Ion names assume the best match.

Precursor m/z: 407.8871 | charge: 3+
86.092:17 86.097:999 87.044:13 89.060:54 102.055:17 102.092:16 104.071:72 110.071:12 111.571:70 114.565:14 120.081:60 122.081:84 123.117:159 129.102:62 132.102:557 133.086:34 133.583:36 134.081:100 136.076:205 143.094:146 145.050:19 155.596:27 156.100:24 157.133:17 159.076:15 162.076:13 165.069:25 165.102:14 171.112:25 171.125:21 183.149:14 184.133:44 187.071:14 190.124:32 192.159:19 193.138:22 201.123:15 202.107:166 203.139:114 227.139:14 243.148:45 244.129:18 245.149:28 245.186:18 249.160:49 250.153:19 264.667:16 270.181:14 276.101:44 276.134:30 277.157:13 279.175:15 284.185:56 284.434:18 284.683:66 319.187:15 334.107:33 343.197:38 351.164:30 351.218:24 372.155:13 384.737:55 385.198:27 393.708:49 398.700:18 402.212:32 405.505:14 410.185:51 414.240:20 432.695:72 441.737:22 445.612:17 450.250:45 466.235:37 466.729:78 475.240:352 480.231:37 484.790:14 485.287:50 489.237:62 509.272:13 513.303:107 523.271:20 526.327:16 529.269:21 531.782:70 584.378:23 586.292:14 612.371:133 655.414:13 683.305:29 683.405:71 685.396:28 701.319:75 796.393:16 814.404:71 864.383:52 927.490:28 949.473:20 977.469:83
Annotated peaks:
132.102	y1 +L
245.186	y2 +I
529.269	b4
586.292	b5 +G
701.319	b6 +D
351.164	b6²⁺
814.404	b7 +L
977.469	b8 +Y
489.237	b8²⁺
683.305	b6-H2O
796.393	b7-H2O
398.700	b7-H2O²⁺
480.231	b8-H2O²⁺
949.473	a8
402.212	p-NH3³⁺
86.097	Imm-L/I
102.055	Imm-E
136.076	Imm-Y
Peptide call: REKDGDLYIL (high, 99%)
PTMs: none | Formula: C54H88N14O18 | Precursor mass error: -0.5 ppm | Matched intensity: 39% | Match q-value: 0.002 | Protein match: Heparan sulfate 2-O-sulfotransferase 1 (HS2ST1, Q7LGA3) | Protein positions: 333-342 | Order not shown by the fragments: R1-D4

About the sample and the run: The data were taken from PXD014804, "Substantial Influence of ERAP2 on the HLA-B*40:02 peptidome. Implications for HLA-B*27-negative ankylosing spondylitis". The sample originates from Homo sapiens. Sample details: strain: HMy2.C1R transfected with HLA-B*40:02; material: B lymphoblastoid cells; extract: HLA class I-bound peptides (W6/32 immunoaffinity, acid elution). No protease was used to prepare these peptides. MS instrument: Q Exactive | fragmentation: HCD.